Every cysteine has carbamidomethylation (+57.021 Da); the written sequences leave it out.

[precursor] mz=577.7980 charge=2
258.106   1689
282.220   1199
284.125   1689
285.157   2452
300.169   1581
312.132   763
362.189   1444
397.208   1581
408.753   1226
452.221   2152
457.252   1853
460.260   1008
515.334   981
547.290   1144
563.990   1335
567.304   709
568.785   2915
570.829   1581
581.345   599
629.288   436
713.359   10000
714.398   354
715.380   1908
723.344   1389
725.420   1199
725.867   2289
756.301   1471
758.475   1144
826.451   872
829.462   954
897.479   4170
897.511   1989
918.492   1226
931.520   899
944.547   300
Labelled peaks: y5 = 713.359; y6 = 826.451; y7 = 897.479; b2 = 258.106; parent-18^2 = 568.785
Top candidate: QEALFDIYR [0.90]
Elemental formula: C53H79N13O16
Error: +4.0 ppm
Share of listed intensity explained: 34%
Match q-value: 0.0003
Protein match: DNA-directed RNA polymerase subunit beta (rpoB, Q57CP8)
Taxon: Brucella abortus
Order not fixed by the main ion series: Q1-E2, F5-R9

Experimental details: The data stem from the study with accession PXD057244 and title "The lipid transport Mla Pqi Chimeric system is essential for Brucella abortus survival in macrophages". The sample under study is from Brucella abortus. Cells lysed with DDM buffer and sonicated; avidin blocking; MpcA-StrepTag affinity purification on MagStrep XT beads; FASP tryptic digestion; LC-MS/MS on a timsTOF Pro. Proteins were proteolysed with trypsin. Source instrument: timsTOF Pro.